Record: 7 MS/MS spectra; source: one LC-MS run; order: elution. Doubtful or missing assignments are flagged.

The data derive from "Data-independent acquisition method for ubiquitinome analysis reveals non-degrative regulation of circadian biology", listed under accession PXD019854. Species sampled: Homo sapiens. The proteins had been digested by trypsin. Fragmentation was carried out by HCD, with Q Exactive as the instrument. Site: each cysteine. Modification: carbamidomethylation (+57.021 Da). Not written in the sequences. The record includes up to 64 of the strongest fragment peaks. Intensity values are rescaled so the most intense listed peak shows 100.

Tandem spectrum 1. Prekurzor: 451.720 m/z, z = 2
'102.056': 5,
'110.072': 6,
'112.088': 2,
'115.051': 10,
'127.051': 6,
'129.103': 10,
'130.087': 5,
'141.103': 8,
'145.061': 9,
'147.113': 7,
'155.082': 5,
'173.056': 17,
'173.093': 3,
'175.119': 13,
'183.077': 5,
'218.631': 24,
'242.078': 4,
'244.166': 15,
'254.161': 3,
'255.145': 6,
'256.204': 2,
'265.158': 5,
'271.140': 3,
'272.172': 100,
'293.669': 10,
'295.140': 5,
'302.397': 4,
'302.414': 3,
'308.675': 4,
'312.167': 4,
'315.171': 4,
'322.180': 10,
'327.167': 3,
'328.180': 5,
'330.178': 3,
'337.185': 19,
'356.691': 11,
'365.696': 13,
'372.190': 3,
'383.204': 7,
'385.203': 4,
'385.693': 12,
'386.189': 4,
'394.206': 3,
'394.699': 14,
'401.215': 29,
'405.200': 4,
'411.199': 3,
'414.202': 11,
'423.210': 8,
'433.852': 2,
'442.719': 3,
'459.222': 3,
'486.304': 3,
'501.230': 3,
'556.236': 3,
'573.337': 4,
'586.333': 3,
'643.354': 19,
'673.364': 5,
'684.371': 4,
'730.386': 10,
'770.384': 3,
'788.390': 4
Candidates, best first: {"DGSK[+114.0429]EPR": "probable, 95%"}
Elemental formula: C35H59N13O15
Residues whose order the peaks leave open: none
Fragment assignments: imm. E 102.06; imm. R-NH3 112.09; a2 145.06; b2 173.06; y1 175.12; b3-H2O 242.08; y2-H2O 254.16; y2-NH3 255.15; y2 272.17; internal-SK[+114.0429]-H2O 312.17; y4²⁺ 322.18; internal-SK[+114.0429] 330.18; y5-H2O²⁺ 356.69; y5²⁺ 365.70; internal-K[+114.0429]E 372.19; y3-H2O 383.20; y6-H2O²⁺ 385.20; y6-NH3²⁺ 385.69; y6²⁺ 394.21; y3 401.22; prec-H2O²⁺ 442.72; internal-SK[+114.0429]E 459.22; y4 643.35; y5 730.39; y6-NH3 770.38

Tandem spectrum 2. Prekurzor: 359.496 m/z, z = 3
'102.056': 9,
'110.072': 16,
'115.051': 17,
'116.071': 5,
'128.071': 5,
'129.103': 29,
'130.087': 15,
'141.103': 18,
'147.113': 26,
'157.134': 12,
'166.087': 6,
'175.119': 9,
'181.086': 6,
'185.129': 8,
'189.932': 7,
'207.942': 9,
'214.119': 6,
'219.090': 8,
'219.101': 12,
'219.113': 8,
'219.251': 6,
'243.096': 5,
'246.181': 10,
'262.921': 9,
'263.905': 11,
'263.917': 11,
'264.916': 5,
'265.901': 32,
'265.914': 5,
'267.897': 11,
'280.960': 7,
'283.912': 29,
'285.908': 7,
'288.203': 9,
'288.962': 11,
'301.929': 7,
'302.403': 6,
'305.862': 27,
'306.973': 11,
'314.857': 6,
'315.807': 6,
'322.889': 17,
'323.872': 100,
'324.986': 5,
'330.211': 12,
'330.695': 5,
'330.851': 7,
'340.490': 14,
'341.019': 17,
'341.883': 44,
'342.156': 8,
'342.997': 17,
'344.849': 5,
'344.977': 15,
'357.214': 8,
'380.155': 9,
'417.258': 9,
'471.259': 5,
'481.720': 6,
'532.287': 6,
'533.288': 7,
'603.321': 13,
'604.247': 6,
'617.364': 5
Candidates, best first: unassigned

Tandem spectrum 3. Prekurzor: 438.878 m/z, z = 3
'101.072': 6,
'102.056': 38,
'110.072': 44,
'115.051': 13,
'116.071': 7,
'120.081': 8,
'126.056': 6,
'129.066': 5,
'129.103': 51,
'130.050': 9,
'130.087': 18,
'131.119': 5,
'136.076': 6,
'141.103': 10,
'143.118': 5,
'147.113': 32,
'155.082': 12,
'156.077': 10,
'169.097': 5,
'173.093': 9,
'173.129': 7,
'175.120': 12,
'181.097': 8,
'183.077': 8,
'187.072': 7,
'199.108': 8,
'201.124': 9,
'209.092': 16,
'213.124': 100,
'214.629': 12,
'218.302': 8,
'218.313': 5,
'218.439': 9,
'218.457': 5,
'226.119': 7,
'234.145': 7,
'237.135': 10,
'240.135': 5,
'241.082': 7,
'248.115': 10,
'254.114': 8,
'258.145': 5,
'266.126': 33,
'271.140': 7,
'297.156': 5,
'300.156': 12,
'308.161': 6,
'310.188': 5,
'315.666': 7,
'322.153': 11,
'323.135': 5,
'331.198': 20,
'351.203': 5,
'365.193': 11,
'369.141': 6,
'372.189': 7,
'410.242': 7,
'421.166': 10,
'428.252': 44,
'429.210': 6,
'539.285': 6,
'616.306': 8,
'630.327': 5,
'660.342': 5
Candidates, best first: {"EAADK[+114.0429]EEPPSK": "probable, 90%"}
Elemental formula: C54H87N15O23
Residues whose order the peaks leave open: E1-E7
Fragment assignments: a1 102.06; y1-H2O 129.10; y1-NH3 130.09; y1 147.11; a2 173.09; b2-H2O 183.08; y4²⁺ 214.63; y2 234.15; b3-H2O 254.11; y3 331.20; b4-H2O 369.14; y4-H2O 410.24; y4 428.25; internal-ADK[+114.0429] 429.21; y5-H2O 539.29

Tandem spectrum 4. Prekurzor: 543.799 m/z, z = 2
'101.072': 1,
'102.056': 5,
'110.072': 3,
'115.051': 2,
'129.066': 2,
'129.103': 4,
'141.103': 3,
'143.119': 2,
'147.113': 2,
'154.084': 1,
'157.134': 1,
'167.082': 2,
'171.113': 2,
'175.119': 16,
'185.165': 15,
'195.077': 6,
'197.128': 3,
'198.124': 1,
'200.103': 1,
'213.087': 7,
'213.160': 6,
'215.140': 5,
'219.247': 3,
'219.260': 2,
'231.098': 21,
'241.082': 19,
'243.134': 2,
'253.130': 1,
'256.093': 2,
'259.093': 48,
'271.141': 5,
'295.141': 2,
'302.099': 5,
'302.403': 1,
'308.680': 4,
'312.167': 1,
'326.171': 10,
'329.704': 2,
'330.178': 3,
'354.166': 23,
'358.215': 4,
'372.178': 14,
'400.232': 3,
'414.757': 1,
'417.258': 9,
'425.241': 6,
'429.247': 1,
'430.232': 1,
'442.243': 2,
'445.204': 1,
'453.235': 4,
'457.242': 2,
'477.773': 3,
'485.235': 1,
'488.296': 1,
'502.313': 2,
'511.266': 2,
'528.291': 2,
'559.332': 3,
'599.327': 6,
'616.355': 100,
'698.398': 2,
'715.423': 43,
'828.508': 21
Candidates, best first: {"EELVAQK[+114.0429]R": "probable, 85%"}
Elemental formula: C45H79N15O16
Residues whose order the peaks leave open: A5-Q6
Fragment assignments: imm. Q 101.07; a1 102.06; internal-VA-CO 143.12; internal-VA 171.11; y1 175.12; internal-LV-CO 185.17; internal-AQ 200.10; internal-LV 213.16; internal-EL-CO 215.14; a2 231.10; b2-H2O 241.08; internal-EL 243.13; b2 259.09; y4²⁺ 308.68; b3-H2O 354.17; y5²⁺ 358.22; b3 372.18; y2-NH3 400.23; y6²⁺ 414.76; y2 417.26; internal-AQK[+114.0429] 442.24; b4-H2O 453.24; y3-NH3 528.29; y4-NH3 599.33; y4 616.36; y5-NH3 698.40; y5 715.42; y6 828.51

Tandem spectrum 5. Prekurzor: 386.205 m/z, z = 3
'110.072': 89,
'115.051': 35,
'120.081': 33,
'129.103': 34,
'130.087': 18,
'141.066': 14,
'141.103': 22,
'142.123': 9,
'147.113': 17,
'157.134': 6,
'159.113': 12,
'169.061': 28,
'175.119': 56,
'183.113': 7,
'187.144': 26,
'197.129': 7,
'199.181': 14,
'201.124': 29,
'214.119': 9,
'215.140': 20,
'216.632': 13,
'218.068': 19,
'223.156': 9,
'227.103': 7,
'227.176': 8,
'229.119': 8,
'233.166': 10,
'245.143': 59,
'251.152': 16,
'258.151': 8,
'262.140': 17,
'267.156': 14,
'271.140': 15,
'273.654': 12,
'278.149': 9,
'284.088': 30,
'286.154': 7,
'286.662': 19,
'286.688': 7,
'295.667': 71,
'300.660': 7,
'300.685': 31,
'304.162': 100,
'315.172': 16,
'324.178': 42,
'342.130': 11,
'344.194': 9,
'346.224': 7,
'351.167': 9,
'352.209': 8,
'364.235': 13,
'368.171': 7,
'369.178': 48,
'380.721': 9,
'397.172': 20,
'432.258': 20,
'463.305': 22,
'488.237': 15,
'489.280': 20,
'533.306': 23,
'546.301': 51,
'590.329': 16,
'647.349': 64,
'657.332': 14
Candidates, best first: {"QMHLTKNER": "outside chance, 30%"}
Fragment assignments: imm. H 110.07; y1 175.12; y4²⁺ 273.65; y2-H2O 286.15; y2 304.16; y5-H2O²⁺ 315.17; y5²⁺ 324.18; internal-TKN 344.19; y6²⁺ 380.72; y4 546.30; y5 647.35

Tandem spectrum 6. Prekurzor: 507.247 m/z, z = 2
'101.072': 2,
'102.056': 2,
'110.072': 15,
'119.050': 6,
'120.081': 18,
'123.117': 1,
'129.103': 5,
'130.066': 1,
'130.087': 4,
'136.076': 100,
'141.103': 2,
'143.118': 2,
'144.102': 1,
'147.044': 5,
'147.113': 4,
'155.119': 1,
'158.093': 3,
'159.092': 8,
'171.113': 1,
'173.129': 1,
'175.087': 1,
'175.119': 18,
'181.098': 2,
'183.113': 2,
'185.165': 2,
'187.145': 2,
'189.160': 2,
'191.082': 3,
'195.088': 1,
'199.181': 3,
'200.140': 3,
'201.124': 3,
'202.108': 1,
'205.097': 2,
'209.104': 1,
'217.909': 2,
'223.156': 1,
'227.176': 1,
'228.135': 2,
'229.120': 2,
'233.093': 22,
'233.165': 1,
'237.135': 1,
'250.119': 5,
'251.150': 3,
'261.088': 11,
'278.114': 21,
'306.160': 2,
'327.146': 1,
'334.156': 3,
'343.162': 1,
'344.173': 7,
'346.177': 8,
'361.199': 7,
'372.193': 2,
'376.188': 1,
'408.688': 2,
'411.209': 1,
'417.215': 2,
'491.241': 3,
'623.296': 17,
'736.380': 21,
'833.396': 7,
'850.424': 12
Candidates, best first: {"YNLDFWR": "probable, 85%"}
Elemental formula: C49H64N12O12
Residues whose order the peaks leave open: D4-F5
Fragment assignments: imm. F 120.08; imm. Y 136.08; y1-NH3 158.09; imm. W 159.09; y1 175.12; internal-NL-CO 200.14; internal-LD-CO 201.12; internal-NL 228.14; internal-LD 229.12; a2 250.12; b2-NH3 261.09; b2 278.11; internal-FW-CO 306.16; internal-FW 334.16; internal-NLD 343.16; y2-NH3 344.17; y2 361.20; internal-LDF 376.19; y3-NH3 491.24; y4 623.30; y5 736.38; y6-NH3 833.40; y6 850.42

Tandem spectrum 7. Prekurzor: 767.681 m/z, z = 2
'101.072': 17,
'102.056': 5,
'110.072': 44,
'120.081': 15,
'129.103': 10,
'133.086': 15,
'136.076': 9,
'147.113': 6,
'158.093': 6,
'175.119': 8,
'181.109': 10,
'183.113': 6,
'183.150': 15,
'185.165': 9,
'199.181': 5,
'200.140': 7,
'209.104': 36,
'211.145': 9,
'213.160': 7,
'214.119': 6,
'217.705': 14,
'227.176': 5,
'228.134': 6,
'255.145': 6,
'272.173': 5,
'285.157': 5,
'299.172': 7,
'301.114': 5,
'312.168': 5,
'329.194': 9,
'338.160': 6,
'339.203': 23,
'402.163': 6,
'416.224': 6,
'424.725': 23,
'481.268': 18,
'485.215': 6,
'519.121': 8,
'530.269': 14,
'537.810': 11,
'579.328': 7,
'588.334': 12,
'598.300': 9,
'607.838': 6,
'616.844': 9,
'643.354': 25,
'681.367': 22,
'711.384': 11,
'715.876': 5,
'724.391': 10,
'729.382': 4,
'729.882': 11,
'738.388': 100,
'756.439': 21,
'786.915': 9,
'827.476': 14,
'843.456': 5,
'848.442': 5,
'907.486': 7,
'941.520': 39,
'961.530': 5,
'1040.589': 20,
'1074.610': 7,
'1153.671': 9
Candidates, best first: unassigned
Several fragments fit a peptide of similar m/z: HAFEIIHLLTGENPLQVLVNAIINSGPR [z=4] - y1 175.12; b2 209.10; y2 272.17; y3 329.19; y4 416.22; b4 485.22; y5 530.27; b5 598.30; y6 643.35; b6 711.38; y7 756.44; y8 827.48; b7 848.44; y9 941.52; b8 961.53; y10 1040.59; b9 1074.61; y11 1153.67